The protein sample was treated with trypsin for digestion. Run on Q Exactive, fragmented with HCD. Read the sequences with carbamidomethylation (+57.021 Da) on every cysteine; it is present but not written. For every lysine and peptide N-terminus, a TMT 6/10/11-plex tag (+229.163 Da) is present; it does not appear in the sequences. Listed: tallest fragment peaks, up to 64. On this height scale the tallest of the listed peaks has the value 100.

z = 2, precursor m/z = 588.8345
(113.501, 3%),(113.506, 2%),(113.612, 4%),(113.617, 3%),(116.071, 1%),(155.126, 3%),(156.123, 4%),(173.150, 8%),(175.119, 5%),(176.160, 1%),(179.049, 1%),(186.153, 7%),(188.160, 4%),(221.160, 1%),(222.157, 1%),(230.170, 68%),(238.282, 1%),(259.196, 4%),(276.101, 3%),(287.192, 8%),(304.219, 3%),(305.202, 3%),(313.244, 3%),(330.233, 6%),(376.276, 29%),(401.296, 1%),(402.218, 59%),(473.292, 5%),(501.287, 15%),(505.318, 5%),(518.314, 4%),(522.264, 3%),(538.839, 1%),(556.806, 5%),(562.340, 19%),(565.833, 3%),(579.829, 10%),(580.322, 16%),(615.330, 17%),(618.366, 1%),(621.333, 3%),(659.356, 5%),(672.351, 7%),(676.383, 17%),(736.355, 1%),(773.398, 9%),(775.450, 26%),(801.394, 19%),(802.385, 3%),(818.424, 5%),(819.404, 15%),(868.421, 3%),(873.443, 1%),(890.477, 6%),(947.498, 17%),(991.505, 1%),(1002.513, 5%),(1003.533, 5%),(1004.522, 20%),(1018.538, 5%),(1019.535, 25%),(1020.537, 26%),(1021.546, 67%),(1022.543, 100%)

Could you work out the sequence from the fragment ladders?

Precursor m/z = 588.8345, charge = 2+, neutral mass = 1175.654 Da.

We read the y series from the C-terminus, starting from water plus a proton (19.018):
y1 376.276: +357.258 = K(+229.16)
y2 505.318: +129.042 = E
y3 562.340: +57.022 = G
y4 676.383: +114.043 = N
y5 775.450: +99.067 = V
y6 890.477: +115.027 = D
How far from the last y ion to MH+? 286.18 = G with the terminal +229.16

Reading from the N-terminal end, the b series starts at a proton (1.007):
b1 287.192: +286.185 = G with the terminal +229.16
b2 402.218: +115.026 = D
b3 501.287: +99.069 = V
b4 615.330: +114.043 = N
b5 672.351: +57.021 = G
b6 801.394: +129.043 = E
Last b ion to MH+ minus water: 357.26 = K(+229.16)

The spectrum matches GDVNGEK, whose calculated mass is 1175.655 Da.

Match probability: 99%
Peak labels:
  230.170 cleaved tag
  259.196 a1
  287.192 b1
  376.276 y1
  402.218 b2
  473.292 a3
  501.287 b3
  505.318 y2
  562.340 y3
  579.829 precursor-H2O^2+
  580.322 precursor-NH3^2+
  615.330 b4
  659.356 y4-NH3
  672.351 b5
  676.383 y4
  773.398 a6
  775.450 y5
  801.394 b6
  873.443 y6-NH3
  890.477 y6